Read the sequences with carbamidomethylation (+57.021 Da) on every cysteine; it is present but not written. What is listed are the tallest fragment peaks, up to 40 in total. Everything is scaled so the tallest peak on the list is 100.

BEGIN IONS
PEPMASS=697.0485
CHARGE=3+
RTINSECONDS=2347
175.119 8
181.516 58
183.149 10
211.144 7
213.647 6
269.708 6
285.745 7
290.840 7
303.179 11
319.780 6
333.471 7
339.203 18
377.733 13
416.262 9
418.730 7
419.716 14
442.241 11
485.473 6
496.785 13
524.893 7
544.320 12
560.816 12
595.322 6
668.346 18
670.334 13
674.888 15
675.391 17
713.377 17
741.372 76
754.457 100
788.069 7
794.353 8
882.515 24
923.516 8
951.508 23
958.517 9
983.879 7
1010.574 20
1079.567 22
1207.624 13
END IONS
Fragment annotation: 175.119 is y1, 183.149 is int(PL-28), 211.144 is int(PL), 303.179 is y2, 339.203 is int(PLQ), 377.733 is y6(2+), 416.262 is y3, 419.716 is b8(2+), 442.241 is b4, 544.320 is y4, 595.322 is int(PLQQQ), 668.346 is b12(2+), 670.334 is b6, 674.888 is y11(2+), 675.391 is y11(2+) iso1, 713.377 is a7, 741.372 is b7, 754.457 is y6, 882.515 is y7, 923.516 is a9, 951.508 is b9, 1010.574 is y8, 1079.567 is b10, 1207.624 is b11
Proposed peptide: RSPTPMAPLQQQPLQLQR
Assignment confidence: very high, 99%
Other candidates: none
Calculated mass: 2088.1262 Da
Precursor error: -1.2 ppm
Protein: EF-hand domain-containing protein (CHLRE_17g727900v5, A0A2K3CQR3)
Organism: Chlamydomonas reinhardtii

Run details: This one is from Chlamydomonas reinhardtii. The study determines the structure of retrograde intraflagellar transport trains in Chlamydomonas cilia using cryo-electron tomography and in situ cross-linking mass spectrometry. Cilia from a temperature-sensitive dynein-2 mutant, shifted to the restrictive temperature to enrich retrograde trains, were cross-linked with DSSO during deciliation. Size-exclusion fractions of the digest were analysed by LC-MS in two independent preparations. The digesting enzyme was trypsin. Instrument = Orbitrap Eclipse.